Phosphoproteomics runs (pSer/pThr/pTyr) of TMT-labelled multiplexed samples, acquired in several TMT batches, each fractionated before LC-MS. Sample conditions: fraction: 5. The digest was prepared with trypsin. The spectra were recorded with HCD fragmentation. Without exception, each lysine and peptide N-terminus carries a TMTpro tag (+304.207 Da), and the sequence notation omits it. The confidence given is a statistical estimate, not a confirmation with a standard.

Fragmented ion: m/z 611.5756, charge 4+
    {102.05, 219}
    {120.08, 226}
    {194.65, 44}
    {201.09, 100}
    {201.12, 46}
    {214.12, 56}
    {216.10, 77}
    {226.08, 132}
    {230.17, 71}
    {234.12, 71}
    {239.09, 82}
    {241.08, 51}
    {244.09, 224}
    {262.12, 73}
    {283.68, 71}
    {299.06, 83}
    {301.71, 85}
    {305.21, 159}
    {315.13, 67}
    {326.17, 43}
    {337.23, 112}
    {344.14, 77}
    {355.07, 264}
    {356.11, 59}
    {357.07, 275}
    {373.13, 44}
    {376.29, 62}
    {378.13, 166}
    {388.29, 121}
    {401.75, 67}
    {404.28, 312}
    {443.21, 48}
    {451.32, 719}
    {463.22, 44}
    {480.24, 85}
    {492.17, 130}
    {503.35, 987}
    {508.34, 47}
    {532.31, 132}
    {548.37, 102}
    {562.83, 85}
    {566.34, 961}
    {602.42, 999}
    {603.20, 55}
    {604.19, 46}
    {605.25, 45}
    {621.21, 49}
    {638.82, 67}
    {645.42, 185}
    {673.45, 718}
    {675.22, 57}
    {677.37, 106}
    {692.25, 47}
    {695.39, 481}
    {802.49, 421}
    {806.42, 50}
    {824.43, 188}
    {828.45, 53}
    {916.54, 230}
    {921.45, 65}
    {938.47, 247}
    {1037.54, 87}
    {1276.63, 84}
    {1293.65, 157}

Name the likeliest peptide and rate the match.
1. VVVAENFDDIVNEEDK: almost certain

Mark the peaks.
102.05 (imm(E)), 120.08 (imm(F)), 201.09 (int. AE), 214.12 (int. VN), 216.10 (int. EN-CO), 226.08 (int. EN-H2O), 234.12 (int. NF-CO), 244.09 (int. EN), 262.12 (int. NF), 283.68 (y2(2+)), 305.21 (tag ion), 315.13 (int. AEN), 344.14 (int. DDI), 373.13 (int. NEE), 376.29 (a1), 378.13 (int. FDD), 404.28 (b1), 443.21 (int. DDIV), 451.32 (y1), 492.17 (int. NFDD), 503.35 (b2), 566.34 (y2), 602.42 (b3), 673.45 (b4), 677.37 (y3-H2O), 695.39 (y3), 802.49 (b5), 806.42 (y4-H2O), 824.43 (y4), 916.54 (b6), 938.47 (y5), 1037.54 (y6), 1276.63 (b9-NH3), 1293.65 (b9)

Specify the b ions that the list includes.
b1, b2, b3, b4, b5, b6 and b9.

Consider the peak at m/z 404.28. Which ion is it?
Peak m/z 404.28 -> b1: the first residue (V), charge 1+.